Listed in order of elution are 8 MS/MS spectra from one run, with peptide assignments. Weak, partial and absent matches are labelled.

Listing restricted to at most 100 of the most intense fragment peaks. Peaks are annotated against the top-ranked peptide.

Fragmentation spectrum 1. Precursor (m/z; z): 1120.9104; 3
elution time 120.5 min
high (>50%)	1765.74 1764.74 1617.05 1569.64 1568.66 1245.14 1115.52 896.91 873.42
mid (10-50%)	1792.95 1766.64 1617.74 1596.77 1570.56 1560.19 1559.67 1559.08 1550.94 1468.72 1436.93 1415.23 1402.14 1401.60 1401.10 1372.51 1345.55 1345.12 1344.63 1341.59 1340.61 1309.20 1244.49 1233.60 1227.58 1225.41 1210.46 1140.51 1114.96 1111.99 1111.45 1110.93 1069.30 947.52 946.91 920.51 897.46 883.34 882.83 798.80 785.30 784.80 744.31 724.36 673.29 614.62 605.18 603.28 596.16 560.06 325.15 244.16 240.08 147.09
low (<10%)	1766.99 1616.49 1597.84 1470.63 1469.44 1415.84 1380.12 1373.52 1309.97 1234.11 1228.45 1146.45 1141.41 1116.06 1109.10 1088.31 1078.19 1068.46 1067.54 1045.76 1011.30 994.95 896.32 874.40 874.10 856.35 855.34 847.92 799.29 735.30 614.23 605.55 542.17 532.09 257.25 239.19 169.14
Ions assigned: 147.09 (y1) | 532.09 (y4) | 603.28 (y5) | 1225.41 (y10) | 1372.51 (y11) | 1568.66 (y13) | 784.80 (y13++) | 1764.74 (y15) | 883.34 (y15++) | 946.91 (y16++) | 1011.30 (y17++) | 1067.54 (y18++) | 1110.93 (y19++) | 1146.45 (y20++) | 1245.14 (y22++) | 1309.20 (y23++) | 1345.12 (y24++) | 1401.10 (y25++) | 1436.93 (y26++) | 1559.67 (y29++) | 1617.05 (y30++) | 1078.19 (y30+++) | 244.16 (b2) | 560.06 (b6) | 673.29 (b7) | 744.31 (b8) | 873.42 (b9) | 1140.51 (b12) | 1227.58 (b13) | 614.23 (b13++) | 1340.61 (b14) | 1468.72 (b15) | 1596.77 (b16) | 798.80 (b16++) | 847.92 (b17++) | 1792.95 (b18) | 896.91 (b18++) | 994.95 (b20++) | 1068.46 (b21++) | 1233.60 (b24++) | 1380.12 (b26++) | 1415.23 (b27++) | 874.10 (y15-H2O++) | 542.17 (b6-H2O) | 855.34 (b9-H2O) | 856.35 (b9-NH3) | 1088.31 (b22-H2O++) | 1114.96 (p-H2O+++) | 1141.41 (b12 iso1) | 1228.45 (b13 iso1) | 1341.59 (b14 iso1) | 1373.52 (y11 iso1) | 1569.64 (y13 iso1) | 1597.84 (b16 iso1) | 1765.74 (y15 iso1)
Peptide matches:
  KN(deam)GSTAIAEPVASLQKPVPVFGC(cam)IYEAQQEK - 98%
Monoisotopic mass: 3359.7071 Da; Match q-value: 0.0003; Observed mass: 3359.709 Da; Residues whose order the peaks leave open: G3-T5, P10-V11, P19-V20, G22-I24, Y25-E26, Q28-E30

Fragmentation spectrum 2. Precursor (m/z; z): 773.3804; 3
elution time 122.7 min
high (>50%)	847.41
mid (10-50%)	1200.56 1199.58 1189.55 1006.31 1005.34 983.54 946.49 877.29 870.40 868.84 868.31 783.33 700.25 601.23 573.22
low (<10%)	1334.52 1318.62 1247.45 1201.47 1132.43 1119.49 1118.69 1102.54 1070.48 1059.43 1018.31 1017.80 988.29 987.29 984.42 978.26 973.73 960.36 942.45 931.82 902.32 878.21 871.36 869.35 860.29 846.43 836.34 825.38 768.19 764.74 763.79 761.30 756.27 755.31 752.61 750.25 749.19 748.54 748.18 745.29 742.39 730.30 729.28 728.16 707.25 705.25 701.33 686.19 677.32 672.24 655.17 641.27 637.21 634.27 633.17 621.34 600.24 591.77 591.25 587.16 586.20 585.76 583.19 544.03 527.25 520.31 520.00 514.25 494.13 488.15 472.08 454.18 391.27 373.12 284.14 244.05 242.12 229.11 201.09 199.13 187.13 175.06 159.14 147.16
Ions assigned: 175.06 (y1) | 391.27 (y3) | 520.31 (y4) | 633.17 (y5) | 748.18 (y6) | 877.29 (y7) | 1005.34 (y8) | 1247.45 (y10) | 1334.52 (y11) | 1102.54 (y18++) | 641.27 (b5) | 742.39 (b6) | 870.40 (b7) | 983.54 (b8) | 1070.48 (b9) | 1199.58 (b10) | 600.24 (b10++) | 373.12 (y3-H2O) | 860.29 (y7-NH3) | 988.29 (y8-NH3) | 242.12 (a2) | 871.36 (b7 iso1) | 878.21 (y7 iso1) | 984.42 (b8 iso1) | 1006.31 (y8 iso1) | 1200.56 (b10 iso1)
Peptide matches:
  IRELETQISELQEDLESER picked at isotope +1 - 65%
  IRELETQISELQ(deam)EDLESER - 20%
A deamidated peptide is hard to tell from a heavier isotope of the unmodified one.
Observed mass: 2317.119 Da (M+1 peak)

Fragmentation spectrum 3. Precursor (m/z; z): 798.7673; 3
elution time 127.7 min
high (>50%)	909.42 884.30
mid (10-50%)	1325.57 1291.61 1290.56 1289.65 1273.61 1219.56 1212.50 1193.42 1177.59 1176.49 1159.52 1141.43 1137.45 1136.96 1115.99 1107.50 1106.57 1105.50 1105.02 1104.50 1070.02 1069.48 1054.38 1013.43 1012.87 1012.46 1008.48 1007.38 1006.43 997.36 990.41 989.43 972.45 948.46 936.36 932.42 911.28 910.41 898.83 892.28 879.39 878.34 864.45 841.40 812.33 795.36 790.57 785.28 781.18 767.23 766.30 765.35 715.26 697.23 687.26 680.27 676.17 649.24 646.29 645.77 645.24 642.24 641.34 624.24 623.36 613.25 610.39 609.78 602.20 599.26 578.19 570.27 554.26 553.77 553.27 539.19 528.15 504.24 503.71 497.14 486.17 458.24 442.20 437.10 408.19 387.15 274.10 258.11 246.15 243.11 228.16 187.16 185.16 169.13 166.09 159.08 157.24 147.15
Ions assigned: 166.09 (y1) | 408.19 (y3) | 765.35 (y6) | 878.34 (y7) | 1176.49 (y10) | 1141.43 (y22++) | 228.16 (b3) | 442.20 (b5) | 570.27 (b6) | 641.34 (b7) | 795.36 (b9) | 909.42 (b10) | 609.78 (b13++) | 936.36 (b19++) | 1159.52 (y10-NH3) | 624.24 (b7-NH3) | 503.71 (b11++ or y8++) | 645.24 (y11++ or b14++) | 989.43 (y8-NH3 or b11-NH3) | 1006.43 (y8 or b11) | 1105.50 (y9 or b12) | 1289.65 (y11 or b14) | 642.24 (b7 iso1) | 766.30 (y6 iso1) | 879.39 (y7 iso1) | 910.41 (b10 iso1) | 1177.59 (y10 iso1)
Peptide matches:
  LGGLTQAPGNPVLAVQINQDKNF - 99%
Monoisotopic mass: 2393.2703 Da; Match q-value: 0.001; Observed mass: 2393.280 Da; Residues whose order the peaks leave open: L4-T5, P8-G9, P11-L13, A14-Q16, N18-Q19, K21-N22

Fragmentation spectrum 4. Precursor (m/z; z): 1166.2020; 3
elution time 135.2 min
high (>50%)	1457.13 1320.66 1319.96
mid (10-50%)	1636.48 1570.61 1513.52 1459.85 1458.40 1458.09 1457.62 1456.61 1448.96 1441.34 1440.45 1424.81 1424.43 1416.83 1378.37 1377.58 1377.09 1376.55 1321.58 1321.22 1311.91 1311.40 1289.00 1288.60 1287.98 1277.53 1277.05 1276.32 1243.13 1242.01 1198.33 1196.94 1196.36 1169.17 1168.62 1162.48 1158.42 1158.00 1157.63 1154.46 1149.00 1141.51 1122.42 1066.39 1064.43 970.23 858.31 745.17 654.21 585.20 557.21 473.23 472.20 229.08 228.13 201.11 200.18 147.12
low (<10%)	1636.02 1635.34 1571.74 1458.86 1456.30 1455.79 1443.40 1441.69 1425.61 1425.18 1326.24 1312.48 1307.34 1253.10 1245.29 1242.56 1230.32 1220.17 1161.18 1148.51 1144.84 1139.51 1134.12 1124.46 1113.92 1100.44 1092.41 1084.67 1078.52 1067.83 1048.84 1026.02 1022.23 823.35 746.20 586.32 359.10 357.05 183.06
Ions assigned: 147.12 (y1) | 970.23 (y8) | 1230.32 (y10) | 1440.45 (y12) | 1124.46 (y19++) | 1196.94 (y21++) | 1277.05 (y22++) | 1319.96 (y23++) | 1376.55 (y24++) | 1457.13 (y25++) | 1513.52 (y26++) | 1570.61 (y27++) | 1635.34 (y28++) | 228.13 (b2) | 357.05 (b3) | 472.20 (b4) | 585.20 (b5) | 745.17 (b6) | 858.31 (b7) | 1162.48 (b10) | 1134.12 (b20++) | 1321.22 (b24++) | 1066.39 (y9-NH3) | 200.18 (a2) | 473.23 (b4 iso1) | 746.20 (b6 iso1)
Peptide matches:
  NIEDIC(cam)ISC(cam)GSLN(deam)VTLEHPLFIGGM(ox)C(cam)QNC(cam)K - 65%
  NIEDIC(cam)ISC(cam)GSLNVTLEHPLFIGGM(ox)C(cam)QNC(cam)K picked at isotope +1 - 20%
A deamidated peptide is hard to tell from a heavier isotope of the unmodified one.
Observed mass: 3495.584 Da

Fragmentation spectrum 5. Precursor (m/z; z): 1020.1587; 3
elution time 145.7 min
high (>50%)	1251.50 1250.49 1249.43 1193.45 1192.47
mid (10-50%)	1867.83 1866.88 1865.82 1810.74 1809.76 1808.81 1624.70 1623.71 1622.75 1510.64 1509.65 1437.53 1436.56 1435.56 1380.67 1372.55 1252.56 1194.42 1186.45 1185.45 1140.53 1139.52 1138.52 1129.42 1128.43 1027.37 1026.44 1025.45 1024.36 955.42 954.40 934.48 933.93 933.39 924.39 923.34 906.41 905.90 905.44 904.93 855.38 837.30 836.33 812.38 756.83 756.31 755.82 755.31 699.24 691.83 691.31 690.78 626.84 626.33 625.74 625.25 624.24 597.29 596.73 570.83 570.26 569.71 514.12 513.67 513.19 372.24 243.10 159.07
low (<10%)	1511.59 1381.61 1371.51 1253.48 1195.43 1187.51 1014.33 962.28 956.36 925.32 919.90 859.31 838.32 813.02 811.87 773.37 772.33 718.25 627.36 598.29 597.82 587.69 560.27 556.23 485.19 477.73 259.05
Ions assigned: 624.24 (y6) | 836.33 (y8) | 923.34 (y9) | 1024.36 (y10) | 1192.47 (y12) | 596.73 (y12++) | 1249.43 (y13) | 625.25 (y13++) | 1435.56 (y14) | 718.25 (y14++) | 855.38 (b8) | 954.40 (b9) | 477.73 (b9++) | 1025.45 (b10) | 513.67 (b10++) | 1138.52 (b11) | 569.71 (b11++) | 626.33 (b12++) | 1380.67 (b13) | 691.31 (b13++) | 1509.65 (b14) | 755.82 (b14++) | 1622.75 (b15) | 812.38 (b15++) | 1808.81 (b16) | 904.93 (b16++) | 1865.82 (b17) | 933.93 (b17++) | 159.07 (imm(W)) | 924.39 (y9 iso1) | 955.42 (b9 iso1) | 1026.44 (b10 iso1) | 1139.52 (b11 iso1) | 1193.45 (y12 iso1) | 1250.49 (y13 iso1) | 1381.61 (b13 iso1) | 1436.56 (y14 iso1) | 1510.64 (b14 iso1) | 1623.71 (b15 iso1) | 1809.76 (b16 iso1) | 1866.88 (b17 iso1)
Peptide matches:
  RPQSGEEAVALLEELWGPATSPDGSSAM(ox)R picked at isotope +1 - 98%
Monoisotopic mass: 3056.4509 Da; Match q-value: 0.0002; Observed mass: 3057.454 Da (M+1 peak); Residues whose order the peaks leave open: R1-A8, P18-A19, P22-D23, G24-R29

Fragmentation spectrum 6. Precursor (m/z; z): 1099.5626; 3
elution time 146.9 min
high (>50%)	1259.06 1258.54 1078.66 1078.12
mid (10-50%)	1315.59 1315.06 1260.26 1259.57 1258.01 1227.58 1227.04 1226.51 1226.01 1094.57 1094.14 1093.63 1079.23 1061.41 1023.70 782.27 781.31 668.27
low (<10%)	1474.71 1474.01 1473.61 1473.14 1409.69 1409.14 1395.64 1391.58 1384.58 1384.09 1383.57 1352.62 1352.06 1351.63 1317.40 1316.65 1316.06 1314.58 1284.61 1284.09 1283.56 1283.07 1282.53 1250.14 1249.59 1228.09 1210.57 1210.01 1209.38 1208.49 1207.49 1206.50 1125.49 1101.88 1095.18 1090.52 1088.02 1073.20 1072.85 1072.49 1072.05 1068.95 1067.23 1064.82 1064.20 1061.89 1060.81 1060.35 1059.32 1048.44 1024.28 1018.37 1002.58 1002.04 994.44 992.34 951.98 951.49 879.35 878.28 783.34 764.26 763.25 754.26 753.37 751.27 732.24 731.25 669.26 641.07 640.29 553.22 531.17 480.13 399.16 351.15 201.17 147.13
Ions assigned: 147.13 (y1) | 351.15 (y3) | 480.13 (y4) | 751.27 (y7) | 1258.54 (y23++) | 1315.06 (y24++) | 531.17 (b5) | 668.27 (b6) | 781.31 (b7) | 1048.44 (b10) | 951.49 (b18++) | 1064.82 (b20++) | 399.16 (b4-H2O) | 201.17 (a2) | 753.37 (a7) | 1093.63 (p-H2O+++) | 669.26 (b6 iso1) | 782.27 (b7 iso1)
Peptide matches:
  DISTNHLPGLLTSLLGLRPEC(cam)EQSALEGM(ox)K picked at isotope +1 - 85%
  DISTNHLPGLLTSLLGLRPEC(cam)EQ(deam)SALEGM(ox)K - 10%
A deamidated peptide is hard to tell from a heavier isotope of the unmodified one.
Monoisotopic mass: 3294.6588 Da; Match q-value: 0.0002; Observed mass: 3295.666 Da (M+1 peak); Residues whose order the peaks leave open: D1-N5, P8-L10, L11-R18, P19-E20, C21-Q23, S24-L26, G28-M29

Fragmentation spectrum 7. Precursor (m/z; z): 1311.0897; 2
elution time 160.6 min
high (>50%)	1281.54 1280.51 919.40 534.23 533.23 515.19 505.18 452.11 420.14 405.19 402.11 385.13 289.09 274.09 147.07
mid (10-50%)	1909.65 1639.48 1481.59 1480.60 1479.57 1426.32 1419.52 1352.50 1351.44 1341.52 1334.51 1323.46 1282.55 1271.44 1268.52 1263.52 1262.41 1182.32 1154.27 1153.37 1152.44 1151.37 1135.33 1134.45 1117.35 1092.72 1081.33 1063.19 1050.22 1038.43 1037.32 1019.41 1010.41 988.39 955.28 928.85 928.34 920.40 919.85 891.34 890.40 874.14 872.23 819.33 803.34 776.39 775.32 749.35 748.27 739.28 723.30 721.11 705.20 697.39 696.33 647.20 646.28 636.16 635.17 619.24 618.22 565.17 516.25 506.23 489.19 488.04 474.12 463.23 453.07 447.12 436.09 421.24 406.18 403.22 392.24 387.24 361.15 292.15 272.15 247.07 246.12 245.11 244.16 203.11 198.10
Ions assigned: 245.11 (y2) | 405.19 (y3) | 696.33 (y5) | 1341.52 (y11) | 420.14 (b5) | 646.28 (b7) | 775.32 (b8) | 890.40 (b9) | 1037.32 (b10) | 1151.37 (b11) | 1280.51 (b12) | 1351.44 (b13) | 1479.57 (b14) | 387.24 (y3-H2O) | 402.11 (b5-H2O) | 1019.41 (b10-H2O) | 1134.45 (b11-NH3) | 1263.52 (b12-NH3) | 1334.51 (b13-NH3) | 505.18 (a6) | 515.19 (b6-H2O or y4-H2O) | 533.23 (y4 or b6) | 403.22 (b5-H2O iso1) | 421.24 (b5 iso1) | 697.39 (y5 iso1) | 776.39 (b8 iso1) | 891.34 (b9 iso1) | 1038.43 (b10 iso1) | 1281.54 (b12 iso1) | 1352.50 (b13 iso1) | 1480.60 (b14 iso1)
Peptide matches:
  AGAGYILEDFNEAQC(cam)NTAYQC(cam)LL - 99%
Monoisotopic mass: 2620.1574 Da; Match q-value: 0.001; Observed mass: 2620.165 Da; Residues whose order the peaks leave open: A1-Y5, C15-A18, Y19-Q20

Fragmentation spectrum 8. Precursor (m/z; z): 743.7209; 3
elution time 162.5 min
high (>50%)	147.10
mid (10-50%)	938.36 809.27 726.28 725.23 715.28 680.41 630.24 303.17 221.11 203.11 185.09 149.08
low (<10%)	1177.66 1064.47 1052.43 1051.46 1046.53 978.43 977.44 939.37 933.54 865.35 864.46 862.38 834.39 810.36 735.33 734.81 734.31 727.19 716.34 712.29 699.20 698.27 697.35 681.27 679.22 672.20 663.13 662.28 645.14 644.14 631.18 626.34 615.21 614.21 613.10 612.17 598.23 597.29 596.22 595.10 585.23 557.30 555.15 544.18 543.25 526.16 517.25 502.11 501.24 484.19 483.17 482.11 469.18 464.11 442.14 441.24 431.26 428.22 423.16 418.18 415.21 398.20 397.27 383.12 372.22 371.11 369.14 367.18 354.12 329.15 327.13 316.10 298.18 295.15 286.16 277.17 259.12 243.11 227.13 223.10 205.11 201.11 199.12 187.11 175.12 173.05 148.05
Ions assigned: 175.12 (y1) | 303.17 (y2) | 418.18 (y3) | 517.25 (y4) | 680.41 (y5) | 809.27 (y6) | 938.36 (y7) | 1051.46 (y8) | 201.11 (b2) | 298.18 (b3) | 482.11 (b5) | 1064.47 (b11) | 1177.66 (b12) | 286.16 (y2-NH3) | 662.28 (y5-H2O) | 862.38 (b9-H2O) | 173.05 (a2) | 681.27 (y5 iso1) | 810.36 (y6 iso1) | 939.37 (y7 iso1) | 1052.43 (y8 iso1)
Peptide matches:
  EAPPSPLTSLALLEEYVDQR picked at isotope +1 - 90%
Monoisotopic mass: 2227.1372 Da; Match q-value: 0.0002; Observed mass: 2228.141 Da (M+1 peak); Residues whose order the peaks leave open: E1-A2, P4-S5, P6-A11

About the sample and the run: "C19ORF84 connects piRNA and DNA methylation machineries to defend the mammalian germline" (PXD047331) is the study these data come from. Organism(s): Mus musculus. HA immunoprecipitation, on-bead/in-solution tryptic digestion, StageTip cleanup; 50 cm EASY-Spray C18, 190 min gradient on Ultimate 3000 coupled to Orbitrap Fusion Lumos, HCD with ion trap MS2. Proteins were cut into peptides with trypsin. For these measurements the instrument was Orbitrap Fusion Lumos and fragmentation was done by HCD. Fragment m/z values are accurate only to about 0.5.